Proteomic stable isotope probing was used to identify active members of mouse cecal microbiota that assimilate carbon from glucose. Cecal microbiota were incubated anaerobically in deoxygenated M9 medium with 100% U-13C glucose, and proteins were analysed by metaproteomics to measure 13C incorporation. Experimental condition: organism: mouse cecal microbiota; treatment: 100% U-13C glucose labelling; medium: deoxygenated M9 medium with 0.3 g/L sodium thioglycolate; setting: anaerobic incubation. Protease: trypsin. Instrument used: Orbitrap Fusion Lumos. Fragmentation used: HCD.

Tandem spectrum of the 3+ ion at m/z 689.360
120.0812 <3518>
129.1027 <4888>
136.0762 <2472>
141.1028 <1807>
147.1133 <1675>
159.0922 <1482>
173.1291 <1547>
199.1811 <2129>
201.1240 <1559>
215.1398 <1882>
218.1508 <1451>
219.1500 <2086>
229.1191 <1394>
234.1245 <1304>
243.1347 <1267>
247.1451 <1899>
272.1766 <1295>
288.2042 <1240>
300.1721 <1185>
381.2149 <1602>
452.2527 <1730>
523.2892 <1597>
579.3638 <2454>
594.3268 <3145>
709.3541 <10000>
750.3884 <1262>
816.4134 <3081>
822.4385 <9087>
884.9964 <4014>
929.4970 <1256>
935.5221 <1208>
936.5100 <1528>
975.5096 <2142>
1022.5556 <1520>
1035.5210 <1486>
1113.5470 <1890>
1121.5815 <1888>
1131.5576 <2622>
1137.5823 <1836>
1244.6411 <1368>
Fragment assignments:
147.1133,y1+ +K
218.1508,y2+ +A
381.2149,y3+ +Y
452.2527,y4+ +A
523.2892,y5+ +A
594.3268,y6+ +A
709.3541,y7+ +D
822.4385,y8+ +L
935.5221,y9+ +L
1022.5556,y10+ +S
1137.5823,y11+ +D
816.4134,b8+
929.4970,b9+ +I
1131.5576,b11+ +DS
1244.6411,b12+ +L
129.1027,y1-H2O+
201.1240,y2-NH3+
1113.5470,b11-H2O+
215.1398,EI-CO internal
229.1191,ID internal
243.1347,EI internal
136.0762,imm. Y
Ranking:
  VKVSDASEIDSLLDAAAYAK [99%]
Monoisotopic mass: 2065.0579 Da
Bond coverage: 12 of 19
Precursor neutral mass: 2065.058 Da
Order not shown by the fragments: V1-E8